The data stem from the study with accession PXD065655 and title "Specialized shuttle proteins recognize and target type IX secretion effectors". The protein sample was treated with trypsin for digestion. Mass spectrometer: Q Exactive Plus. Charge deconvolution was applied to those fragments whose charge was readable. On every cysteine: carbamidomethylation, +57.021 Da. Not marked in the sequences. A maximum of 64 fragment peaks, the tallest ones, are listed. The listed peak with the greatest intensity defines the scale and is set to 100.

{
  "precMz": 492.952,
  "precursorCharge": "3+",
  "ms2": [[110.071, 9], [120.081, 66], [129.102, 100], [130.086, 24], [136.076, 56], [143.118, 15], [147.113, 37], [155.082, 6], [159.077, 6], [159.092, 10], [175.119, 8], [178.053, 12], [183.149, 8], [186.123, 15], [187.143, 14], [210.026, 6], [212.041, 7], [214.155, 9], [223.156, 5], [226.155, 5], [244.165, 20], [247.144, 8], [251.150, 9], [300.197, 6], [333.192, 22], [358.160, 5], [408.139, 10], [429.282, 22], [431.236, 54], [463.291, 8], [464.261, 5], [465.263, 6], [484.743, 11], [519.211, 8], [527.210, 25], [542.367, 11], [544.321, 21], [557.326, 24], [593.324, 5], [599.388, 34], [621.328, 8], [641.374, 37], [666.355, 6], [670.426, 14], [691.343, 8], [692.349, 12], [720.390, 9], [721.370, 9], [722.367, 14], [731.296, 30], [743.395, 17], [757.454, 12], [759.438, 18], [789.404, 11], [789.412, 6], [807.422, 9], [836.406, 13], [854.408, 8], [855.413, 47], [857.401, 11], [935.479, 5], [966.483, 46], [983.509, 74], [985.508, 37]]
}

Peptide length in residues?
The peptide is 14 residues long.

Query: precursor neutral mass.
1475.834 Da, found by subtracting 1.00728 from the m/z and multiplying the difference by 3.

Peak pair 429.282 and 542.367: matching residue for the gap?
That is a gap of 113.085, so it matches leucine or isoleucine (L/I) (residue mass 113.084).

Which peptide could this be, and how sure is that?
KSVLEYSAGLGKPK (99%)

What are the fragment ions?
y1-H2O (129.102); imm(Y) (136.076); y1 (147.113); y6 (599.388); y1-NH3 (130.086); b5 (557.326); y4 (429.282); y2 (244.165); y7 (670.426); y8 (757.454); y5 (542.367); b6 (720.390); b7 (807.422); y6(2+) (300.197); b7-H2O (789.412); y13-NH3(2+) (666.355); b9 (935.479); y2-H2O (226.155)

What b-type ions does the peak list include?
b5, b6, b7 and b9.